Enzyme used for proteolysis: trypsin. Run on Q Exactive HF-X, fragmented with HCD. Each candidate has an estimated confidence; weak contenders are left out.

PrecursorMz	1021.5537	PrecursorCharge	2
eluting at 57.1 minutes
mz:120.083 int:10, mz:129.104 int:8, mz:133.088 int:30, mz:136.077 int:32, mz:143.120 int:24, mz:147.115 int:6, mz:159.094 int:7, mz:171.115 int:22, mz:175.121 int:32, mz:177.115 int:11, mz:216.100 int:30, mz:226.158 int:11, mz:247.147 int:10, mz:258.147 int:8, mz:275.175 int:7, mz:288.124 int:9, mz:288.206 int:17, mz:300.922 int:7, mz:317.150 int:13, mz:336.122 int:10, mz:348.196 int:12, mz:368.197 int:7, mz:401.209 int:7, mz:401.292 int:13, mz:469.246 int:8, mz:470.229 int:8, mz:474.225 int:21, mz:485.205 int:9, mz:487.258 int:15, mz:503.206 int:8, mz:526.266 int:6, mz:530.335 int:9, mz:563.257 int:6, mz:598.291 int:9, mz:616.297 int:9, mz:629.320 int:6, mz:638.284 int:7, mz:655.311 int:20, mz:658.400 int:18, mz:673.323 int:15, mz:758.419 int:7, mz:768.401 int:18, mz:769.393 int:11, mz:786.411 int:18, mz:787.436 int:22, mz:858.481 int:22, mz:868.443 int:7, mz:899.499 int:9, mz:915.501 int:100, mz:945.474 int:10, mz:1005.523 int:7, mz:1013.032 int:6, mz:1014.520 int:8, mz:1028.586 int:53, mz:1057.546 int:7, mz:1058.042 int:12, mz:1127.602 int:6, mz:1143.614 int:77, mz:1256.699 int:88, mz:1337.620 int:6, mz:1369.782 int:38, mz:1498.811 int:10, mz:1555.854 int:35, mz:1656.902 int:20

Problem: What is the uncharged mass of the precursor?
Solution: With 1.00728 as the proton mass, (m/z − 1.00728) × 2 = 2041.093 Da.

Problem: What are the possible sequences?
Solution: GISQTGEILDLGAEQEIIR
Estimated probability: 99%

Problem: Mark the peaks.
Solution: a2 143.120, b2 171.115, y1 175.121, internal SQ 216.100, b3 258.147, internal TGE 288.124, y2 288.206, internal SQT 317.150, b4-H2O 368.197, internal TGEI 401.209, y3 401.292, b5-H2O 469.246, b5-NH3 470.229, b5 487.258, b6-H2O 526.266, y4 530.335, b7-H2O 655.311, y5 658.400, b7 673.323, a8 758.419, b8-H2O 768.401, b8 786.411, y6 787.436, y7 858.481, b9 899.499, y8 915.501, p-NH3^2+ 1013.032, b10 1014.520, y9 1028.586, b11 1127.602, y10 1143.614, y11 1256.699, y12 1369.782, y13 1498.811, y14 1555.854, y15 1656.902

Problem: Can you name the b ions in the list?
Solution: b2, b3, b5, b7, b8, b9, b10 and b11.

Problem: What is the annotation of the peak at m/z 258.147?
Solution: m/z 258.147 = b3; the first 3 residues (GIS), charge 1+.